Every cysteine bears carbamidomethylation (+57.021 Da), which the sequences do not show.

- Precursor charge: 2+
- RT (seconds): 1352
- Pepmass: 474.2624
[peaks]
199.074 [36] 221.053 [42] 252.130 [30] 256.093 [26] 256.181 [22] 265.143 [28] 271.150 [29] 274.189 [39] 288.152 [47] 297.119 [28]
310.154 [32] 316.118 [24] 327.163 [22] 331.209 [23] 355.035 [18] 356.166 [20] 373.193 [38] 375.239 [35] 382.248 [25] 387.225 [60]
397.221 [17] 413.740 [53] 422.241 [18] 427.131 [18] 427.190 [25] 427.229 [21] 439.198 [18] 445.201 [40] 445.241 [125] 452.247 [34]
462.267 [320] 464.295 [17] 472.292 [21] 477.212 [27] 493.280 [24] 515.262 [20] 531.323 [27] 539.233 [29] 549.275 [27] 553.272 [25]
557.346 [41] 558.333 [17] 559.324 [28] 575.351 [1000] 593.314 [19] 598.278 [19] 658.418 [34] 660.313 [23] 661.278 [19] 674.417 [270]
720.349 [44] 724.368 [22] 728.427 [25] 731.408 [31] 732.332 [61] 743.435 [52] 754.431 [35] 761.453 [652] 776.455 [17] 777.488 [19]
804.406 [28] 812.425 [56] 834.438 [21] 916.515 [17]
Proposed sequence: GESVISTVR
Reliability: very high
Mods: none
Formula: C39H70N12O15
Monoisotopic mass: 946.5084 Da
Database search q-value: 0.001
Protein: Vitellogenin 3, phosvitinless (vtg3, A0A8D0AVN1)
Location: 211-219
Order not shown by the fragments: G1-E2, V8-R9
Fragment annotation:
* 274.189 = y2+ +VR
* 375.239 = y3+ +T
* 462.267 = y4+ +S
* 575.351 = y5+ +I
* 674.417 = y6+ +V
* 761.453 = y7+ +S
* 445.241 = y4-NH3+
* 557.346 = y5-H2O+
* 558.333 = y5-NH3+
* 743.435 = y7-H2O+
* 256.093 = b3-H2O+
* 387.225 = int SVIS

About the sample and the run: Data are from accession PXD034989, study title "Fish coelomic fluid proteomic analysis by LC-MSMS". The proteins had been digested by trypsin. Instrument of acquisition: timsTOF Pro.